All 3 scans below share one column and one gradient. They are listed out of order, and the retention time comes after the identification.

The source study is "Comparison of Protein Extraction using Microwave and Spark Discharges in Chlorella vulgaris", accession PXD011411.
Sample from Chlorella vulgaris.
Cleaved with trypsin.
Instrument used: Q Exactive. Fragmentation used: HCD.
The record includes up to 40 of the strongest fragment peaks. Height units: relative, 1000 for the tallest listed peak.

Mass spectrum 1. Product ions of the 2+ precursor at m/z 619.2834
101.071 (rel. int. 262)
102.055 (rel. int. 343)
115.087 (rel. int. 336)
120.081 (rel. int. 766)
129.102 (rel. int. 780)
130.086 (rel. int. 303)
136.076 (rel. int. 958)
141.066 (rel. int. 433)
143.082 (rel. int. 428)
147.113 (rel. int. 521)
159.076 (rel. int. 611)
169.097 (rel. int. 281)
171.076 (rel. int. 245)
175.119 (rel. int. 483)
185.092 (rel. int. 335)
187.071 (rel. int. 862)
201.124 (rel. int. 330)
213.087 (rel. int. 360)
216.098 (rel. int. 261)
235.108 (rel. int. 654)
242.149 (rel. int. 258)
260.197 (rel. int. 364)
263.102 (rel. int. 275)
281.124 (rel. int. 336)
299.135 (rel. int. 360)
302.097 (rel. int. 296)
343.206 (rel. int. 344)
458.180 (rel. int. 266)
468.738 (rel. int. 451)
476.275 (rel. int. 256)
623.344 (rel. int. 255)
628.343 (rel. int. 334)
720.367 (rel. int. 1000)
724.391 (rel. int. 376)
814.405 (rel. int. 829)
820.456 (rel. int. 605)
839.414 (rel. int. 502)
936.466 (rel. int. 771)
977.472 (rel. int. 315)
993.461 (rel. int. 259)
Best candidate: ADDPDTFSELK - 99%
Assigned peaks:
102.06	imm E
120.08	imm F
129.10	y1-H2O+
130.09	y1-NH3+
147.11	y1+
159.08	a2+
187.07	b2+
260.20	y2+
302.10	b3+
468.74	y8++
476.28	y4+
623.34	y5+
724.39	y6+
839.41	y7+
936.47	y8+
tR = 65.3 min

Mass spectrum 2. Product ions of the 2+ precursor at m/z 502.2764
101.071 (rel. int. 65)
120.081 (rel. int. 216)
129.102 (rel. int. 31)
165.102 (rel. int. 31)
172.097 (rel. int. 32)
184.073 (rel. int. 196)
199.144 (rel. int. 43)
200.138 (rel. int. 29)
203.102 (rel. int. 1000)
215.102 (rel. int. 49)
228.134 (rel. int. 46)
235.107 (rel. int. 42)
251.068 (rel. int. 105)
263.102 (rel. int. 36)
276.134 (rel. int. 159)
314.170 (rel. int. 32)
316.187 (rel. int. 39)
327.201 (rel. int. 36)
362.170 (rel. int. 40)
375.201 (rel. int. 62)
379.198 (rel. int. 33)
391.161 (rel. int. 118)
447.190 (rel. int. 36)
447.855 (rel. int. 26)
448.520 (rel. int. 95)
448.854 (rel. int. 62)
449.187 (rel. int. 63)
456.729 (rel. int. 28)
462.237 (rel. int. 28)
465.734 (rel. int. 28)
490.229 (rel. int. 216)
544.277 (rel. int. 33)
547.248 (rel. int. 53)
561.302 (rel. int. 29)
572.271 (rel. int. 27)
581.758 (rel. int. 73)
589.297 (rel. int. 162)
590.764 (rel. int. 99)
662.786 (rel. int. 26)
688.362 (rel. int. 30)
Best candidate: VDFQVVIPS - 99%
Assigned peaks:
101.07	imm Q
120.08	imm F
199.14	int. VV
200.14	int. QV-CO
203.10	y2+
215.10	b2+
228.13	int. QV
235.11	int. DF-CO
263.10	int. DF
276.13	int. FQ
316.19	y3+
327.20	int. QVV
362.17	b3+
375.20	int. FQV
391.16	int. DFQ
462.24	a4+
490.23	b4+
561.30	a5+
572.27	b5-NH3+
589.30	b5+
688.36	b6+
tR = 116.0 min

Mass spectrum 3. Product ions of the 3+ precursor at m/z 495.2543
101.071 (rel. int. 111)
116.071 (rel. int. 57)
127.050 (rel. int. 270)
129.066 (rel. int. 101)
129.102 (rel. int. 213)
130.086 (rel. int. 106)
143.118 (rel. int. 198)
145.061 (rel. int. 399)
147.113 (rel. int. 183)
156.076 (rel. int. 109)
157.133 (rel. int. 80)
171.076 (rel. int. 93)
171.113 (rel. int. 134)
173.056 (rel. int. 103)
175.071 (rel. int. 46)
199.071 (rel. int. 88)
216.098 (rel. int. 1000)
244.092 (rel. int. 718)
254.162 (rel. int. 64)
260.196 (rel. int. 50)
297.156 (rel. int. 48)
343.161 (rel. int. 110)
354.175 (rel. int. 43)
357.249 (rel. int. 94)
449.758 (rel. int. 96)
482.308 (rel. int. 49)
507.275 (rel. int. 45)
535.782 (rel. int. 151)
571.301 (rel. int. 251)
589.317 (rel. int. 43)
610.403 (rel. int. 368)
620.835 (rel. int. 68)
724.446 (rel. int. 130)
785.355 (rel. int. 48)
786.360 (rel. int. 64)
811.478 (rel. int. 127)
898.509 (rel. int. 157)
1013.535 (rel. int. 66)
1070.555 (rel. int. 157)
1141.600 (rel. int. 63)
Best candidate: (+57.02)-DAVAGDSSNPRPLK - 85%
Assigned peaks:
101.07	int. AG-CO
129.07	int. AG
129.10	y1-H2O+
130.09	y1-NH3+
143.12	int. AV-CO
145.06	a1+
147.11	y1+
171.11	int. AV
173.06	b1+
175.07	int. SS
216.10	a2+
244.09	b2+
254.16	int. PR
260.20	y2+
343.16	b3+
357.25	y3+
449.76	y8++
507.28	y9++
535.78	y10++
571.30	y11++
610.40	y5+
620.84	y12++
724.45	y6+
811.48	y7+
898.51	y8+
1013.54	y9+
1070.56	y10+
1141.60	y11+
tR = 31.7 min